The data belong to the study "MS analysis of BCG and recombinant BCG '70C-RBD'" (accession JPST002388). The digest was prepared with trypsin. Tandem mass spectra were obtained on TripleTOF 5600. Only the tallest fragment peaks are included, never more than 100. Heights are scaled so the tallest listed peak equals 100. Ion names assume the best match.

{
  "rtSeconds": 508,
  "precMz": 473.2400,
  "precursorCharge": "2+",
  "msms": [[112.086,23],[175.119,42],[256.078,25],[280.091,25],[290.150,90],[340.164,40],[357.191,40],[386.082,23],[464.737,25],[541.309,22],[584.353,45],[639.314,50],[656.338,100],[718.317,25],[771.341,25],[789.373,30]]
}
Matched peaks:
175.119	y1
290.150	y2
789.373	y7
357.191	b3
541.309	b5
656.338	b6
340.164	b3-NH3
639.314	b6-NH3
112.086	R-NH3 immonium
Best hit: RAELADDR
Confidence: firm, 99%
Modified residues: none
Elemental formula: C37H64N14O15
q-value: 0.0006